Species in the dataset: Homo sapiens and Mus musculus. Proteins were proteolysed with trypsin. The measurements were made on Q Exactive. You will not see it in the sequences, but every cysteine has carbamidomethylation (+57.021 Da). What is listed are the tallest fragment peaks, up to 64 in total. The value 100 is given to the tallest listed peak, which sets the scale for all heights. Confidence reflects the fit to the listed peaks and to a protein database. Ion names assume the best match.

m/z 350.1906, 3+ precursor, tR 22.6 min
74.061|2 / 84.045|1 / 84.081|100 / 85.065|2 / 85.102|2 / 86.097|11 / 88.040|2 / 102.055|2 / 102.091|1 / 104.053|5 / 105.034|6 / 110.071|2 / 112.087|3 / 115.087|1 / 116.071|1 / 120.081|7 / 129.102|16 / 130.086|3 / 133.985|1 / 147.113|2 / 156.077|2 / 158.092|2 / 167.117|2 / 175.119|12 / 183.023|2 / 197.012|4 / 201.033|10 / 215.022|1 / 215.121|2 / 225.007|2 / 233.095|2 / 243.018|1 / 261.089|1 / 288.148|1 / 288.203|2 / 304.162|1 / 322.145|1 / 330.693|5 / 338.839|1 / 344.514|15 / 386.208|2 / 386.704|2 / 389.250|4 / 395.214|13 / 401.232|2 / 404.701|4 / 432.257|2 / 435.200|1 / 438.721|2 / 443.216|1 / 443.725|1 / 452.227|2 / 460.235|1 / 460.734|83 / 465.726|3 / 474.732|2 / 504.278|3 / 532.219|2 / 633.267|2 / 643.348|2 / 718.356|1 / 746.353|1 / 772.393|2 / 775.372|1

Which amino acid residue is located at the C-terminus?
R, arginine.

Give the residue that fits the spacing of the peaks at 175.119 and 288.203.
The gap is 113.084, which matches leucine or isoleucine (L/I), residue mass 113.084.

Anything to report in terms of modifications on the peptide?
No modifications to list.

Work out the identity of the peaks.
175.119 (y1 +R), 288.203 (y2 +I), 389.250 (y3 +T), 504.278 (y4 +D), 330.693 (y5^2 +R), 395.214 (y6^2 +E), 460.734 (y7^2 +M), 158.092 (y1-NH3), 643.348 (y5-NH3), 772.393 (y6-NH3), 386.208 (y6-H2O^2), 386.704 (y6-NH3^2), 322.145 (b5-NH3^2), 344.514 (prec-NH3^3), 233.095 (internal ME-CO), 261.089 (internal ME), 532.219 (internal MERD), 74.061 (immonium T), 84.045 (immonium E-H2O), 84.081 (immonium K-NH3), 86.097 (immonium L/I), 88.040 (immonium D), 102.055 (immonium E), 104.053 (immonium M), 112.087 (immonium R-NH3)

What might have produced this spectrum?
KMERDTIR (confidence 99%)

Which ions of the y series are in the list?
y1, y2, y3, y4, y5, y6 and y7.

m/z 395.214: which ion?
The identity of the m/z 395.214 peak is y6^2: the last 6 residues (ERDTIR), charge 2+.

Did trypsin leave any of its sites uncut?
Yes; the enzyme missed 2, after K1 and R4.